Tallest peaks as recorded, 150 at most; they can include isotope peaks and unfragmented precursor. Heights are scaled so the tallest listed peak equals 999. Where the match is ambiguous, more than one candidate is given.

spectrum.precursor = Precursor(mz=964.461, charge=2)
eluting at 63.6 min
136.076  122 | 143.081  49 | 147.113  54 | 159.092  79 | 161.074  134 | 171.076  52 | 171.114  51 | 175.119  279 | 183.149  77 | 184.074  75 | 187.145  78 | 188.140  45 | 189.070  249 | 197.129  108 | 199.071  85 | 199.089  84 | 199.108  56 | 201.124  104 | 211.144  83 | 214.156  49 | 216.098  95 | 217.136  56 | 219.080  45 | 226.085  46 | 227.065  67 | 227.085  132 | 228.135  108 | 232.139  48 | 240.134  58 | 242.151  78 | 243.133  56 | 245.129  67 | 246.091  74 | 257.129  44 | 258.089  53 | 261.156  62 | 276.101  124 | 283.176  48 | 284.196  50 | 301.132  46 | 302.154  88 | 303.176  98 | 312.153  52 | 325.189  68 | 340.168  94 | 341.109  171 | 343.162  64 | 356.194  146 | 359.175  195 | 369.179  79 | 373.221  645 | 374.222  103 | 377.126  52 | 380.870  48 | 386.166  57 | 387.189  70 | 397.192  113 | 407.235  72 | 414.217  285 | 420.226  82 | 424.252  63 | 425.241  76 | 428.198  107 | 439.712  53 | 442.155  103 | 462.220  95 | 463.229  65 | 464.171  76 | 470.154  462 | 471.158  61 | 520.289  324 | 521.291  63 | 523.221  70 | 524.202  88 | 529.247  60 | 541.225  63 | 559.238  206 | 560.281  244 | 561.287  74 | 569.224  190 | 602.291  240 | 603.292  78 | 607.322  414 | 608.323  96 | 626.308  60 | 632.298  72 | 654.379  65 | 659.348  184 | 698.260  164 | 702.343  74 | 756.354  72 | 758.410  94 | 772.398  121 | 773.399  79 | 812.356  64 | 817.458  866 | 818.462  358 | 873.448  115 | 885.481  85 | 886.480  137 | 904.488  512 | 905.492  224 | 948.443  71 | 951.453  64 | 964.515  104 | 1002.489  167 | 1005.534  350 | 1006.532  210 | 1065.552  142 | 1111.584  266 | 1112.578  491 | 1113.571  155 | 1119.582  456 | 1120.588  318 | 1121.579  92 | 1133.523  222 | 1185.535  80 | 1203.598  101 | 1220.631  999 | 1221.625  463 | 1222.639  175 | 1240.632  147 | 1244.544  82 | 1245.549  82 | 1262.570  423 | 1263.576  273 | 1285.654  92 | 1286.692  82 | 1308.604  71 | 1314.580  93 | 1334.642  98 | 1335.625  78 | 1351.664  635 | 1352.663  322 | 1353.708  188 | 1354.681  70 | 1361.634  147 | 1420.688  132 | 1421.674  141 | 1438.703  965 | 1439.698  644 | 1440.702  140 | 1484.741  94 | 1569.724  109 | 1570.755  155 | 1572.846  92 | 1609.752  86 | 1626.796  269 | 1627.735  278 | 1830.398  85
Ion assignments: 161.074 [a(2)], 171.114 [internal LG], 175.119 [y(1)], 183.149 [internal PI-CO], 189.070 [b(2)], 199.108 [internal PT], 201.124 [internal IS], 211.144 [internal PI], 216.098 [internal TN], 217.136 [internal FP-CO], 219.080 [internal MS], 245.129 [internal FP], 258.089 [internal GMS-H2O], 276.101 [internal GMS], 302.154 [b(3)], 356.194 [y(3)-NH3], 359.175 [b(4)], 373.221 [y(3)], 374.222 [y(3) 13C], 520.289 [y(4)], 521.291 [y(4) 13C], 559.238 [b(6)-H2O], 607.322 [y(5)], 608.323 [y(5) 13C], 817.458 [y(7)], 818.462 [y(7) 13C], 886.480 [y(8)-H2O], 904.488 [y(8)], 905.492 [y(8) 13C], 1005.534 [y(9)], 1006.532 [y(9) 13C], 1119.582 [y(10)], 1120.588 [y(10) 13C], 1203.598 [y(11)-NH3], 1220.631 [y(11)], 1221.625 [y(11) 13C], 1222.639 [y(11) 13C2], 1334.642 [y(12)-NH3], 1351.664 [y(12)], 1352.663 [y(12) 13C], 1420.688 [y(13)-H2O], 1421.674 [y(13)-NH3], 1438.703 [y(13)], 1439.698 [y(13) 13C], 1440.702 [y(13) 13C2], 1609.752 [y(15)-NH3]
Call: GMLGMSMTNTSPISFPTR - 99%
Modified residues: none
Chemical formula: C81H134N22O26S3
Calculated monoisotopic mass: 1926.9002 Da
Observed mass: 1926.907 Da
Likely interfering peptide: QITVMLQPLEGIPSDAGR, 2+, precursor 963.01. Ions: 232.139 [y(2)], 242.151 [b(2)], 303.176 [y(3)], 602.291 [y(6)], 772.398 [y(8)], 1111.584 [y(11)]

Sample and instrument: The protease here was trypsin. Peptides were fragmented with HCD.